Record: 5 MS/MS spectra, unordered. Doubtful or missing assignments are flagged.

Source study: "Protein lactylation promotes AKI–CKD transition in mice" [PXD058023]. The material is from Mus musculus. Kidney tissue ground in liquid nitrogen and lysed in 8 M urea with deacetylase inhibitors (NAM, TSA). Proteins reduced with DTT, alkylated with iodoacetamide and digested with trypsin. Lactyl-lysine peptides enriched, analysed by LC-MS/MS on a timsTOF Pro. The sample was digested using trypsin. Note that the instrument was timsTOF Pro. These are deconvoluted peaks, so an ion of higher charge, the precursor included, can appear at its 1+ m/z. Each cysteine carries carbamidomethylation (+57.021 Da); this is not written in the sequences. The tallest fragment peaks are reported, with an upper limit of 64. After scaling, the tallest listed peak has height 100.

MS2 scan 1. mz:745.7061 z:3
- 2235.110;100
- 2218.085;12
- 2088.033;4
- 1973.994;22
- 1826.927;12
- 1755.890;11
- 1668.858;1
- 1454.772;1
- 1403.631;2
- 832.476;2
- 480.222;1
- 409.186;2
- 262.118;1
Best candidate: FNFASDVIDHWASVEK(+114.04)AGK
Confidence: speculative
Ion assignments:
- b2, 262.12
- b3, 409.19
- b4, 480.22
- y7, 832.48
- b12, 1403.63
- y12, 1454.77
- y14, 1668.86
- y15, 1755.89
- y16, 1826.93
- y17, 1973.99
- y18, 2088.03
- precursor, 2235.11

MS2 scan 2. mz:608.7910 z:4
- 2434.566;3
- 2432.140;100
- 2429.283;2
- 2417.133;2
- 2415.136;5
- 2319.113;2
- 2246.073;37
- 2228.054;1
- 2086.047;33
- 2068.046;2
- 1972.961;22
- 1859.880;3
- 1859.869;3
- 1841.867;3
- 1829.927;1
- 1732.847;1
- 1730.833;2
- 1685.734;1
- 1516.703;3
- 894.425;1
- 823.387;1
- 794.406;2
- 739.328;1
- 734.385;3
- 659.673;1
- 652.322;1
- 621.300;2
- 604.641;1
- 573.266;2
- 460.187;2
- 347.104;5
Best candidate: DACIIEK(+86.04)GEEHCGHLIEAHK
Confidence: speculative
Ion assignments:
- b3, 347.10
- b4, 460.19
- b5, 573.27
- y13, 1516.70
- y14, 1730.83
- y15-H2O, 1841.87
- y15, 1859.87
- y16, 1972.96
- y17-H2O, 2068.05
- y17, 2086.05
- y18-H2O, 2228.05
- y18, 2246.07
- precursor, 2432.14

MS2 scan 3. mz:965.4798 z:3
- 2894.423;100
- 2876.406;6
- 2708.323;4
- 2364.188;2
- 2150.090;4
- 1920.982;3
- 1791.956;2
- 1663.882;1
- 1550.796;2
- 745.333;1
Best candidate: SVTNEDVTQEQLGGAK(+72.02)THTTVSGVAHR
Confidence: speculative
Ion assignments:
- b7, 745.33
- y15, 1550.80
- y16, 1663.88
- y17, 1791.96
- y18, 1920.98
- y20, 2150.09
- y22, 2364.19
- y25, 2708.32
- precursor, 2894.42

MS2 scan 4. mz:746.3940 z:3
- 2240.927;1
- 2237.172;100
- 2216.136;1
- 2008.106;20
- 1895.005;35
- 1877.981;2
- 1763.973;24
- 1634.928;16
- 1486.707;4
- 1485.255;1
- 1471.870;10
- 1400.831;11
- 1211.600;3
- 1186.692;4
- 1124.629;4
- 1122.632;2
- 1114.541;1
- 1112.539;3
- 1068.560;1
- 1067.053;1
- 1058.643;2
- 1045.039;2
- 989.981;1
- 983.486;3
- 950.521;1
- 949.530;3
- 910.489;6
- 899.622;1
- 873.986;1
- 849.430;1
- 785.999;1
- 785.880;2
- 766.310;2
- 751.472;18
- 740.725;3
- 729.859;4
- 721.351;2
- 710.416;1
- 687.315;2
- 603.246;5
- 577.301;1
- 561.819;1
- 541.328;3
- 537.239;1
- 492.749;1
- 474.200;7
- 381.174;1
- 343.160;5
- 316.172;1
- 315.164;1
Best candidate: NDLMEYAK(+86.04)QHGIPIPVTPK
Confidence: good
Ion assignments:
- a3, 315.16
- b3, 343.16
- b4, 474.20
- internal-LMEY, 537.24
- y5, 541.33
- internal-YAK(+86.04)Q, 577.30
- b5, 603.25
- b11 2+, 687.32
- precursor-NH3 3+, 740.73
- y7, 751.47
- b6, 766.31
- y15-NH3 2+, 873.99
- y10, 1058.64
- y11, 1186.69
- y12, 1400.83
- y13, 1471.87
- b12, 1486.71
- y14, 1634.93
- y15, 1763.97
- y16-NH3, 1877.98
- y16, 1895.01
- y17, 2008.11
- precursor, 2237.17

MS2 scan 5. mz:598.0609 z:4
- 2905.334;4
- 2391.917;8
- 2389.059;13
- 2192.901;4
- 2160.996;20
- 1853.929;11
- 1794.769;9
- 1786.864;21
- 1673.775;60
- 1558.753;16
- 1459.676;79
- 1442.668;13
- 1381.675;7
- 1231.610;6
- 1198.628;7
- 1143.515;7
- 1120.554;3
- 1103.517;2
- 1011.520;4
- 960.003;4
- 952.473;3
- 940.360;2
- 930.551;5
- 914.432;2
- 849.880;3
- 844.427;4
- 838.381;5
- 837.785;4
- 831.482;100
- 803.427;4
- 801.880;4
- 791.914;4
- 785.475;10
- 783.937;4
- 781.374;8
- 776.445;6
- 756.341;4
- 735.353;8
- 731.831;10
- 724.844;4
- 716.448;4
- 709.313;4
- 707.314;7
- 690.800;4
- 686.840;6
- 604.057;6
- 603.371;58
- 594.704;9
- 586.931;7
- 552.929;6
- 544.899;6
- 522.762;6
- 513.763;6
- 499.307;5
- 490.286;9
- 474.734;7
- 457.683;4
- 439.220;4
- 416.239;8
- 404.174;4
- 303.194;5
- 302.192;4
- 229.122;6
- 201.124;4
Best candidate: ETAHWKPPPWNDVDILK(+86.04)EK
Confidence: speculative
Ion assignments:
- y4 2+, 302.19
- y6 2+, 416.24
- y3, 490.29
- b9-H2O 2+, 513.76
- b9 2+, 522.76
- y4, 603.37
- internal-PPPWND, 707.31
- y5, 716.45
- b6-H2O, 735.35
- y6, 831.48
- y7, 930.55
- b12-NH3, 1442.67
- b12, 1459.68
- b13, 1558.75
- b14, 1673.78
- b15, 1786.86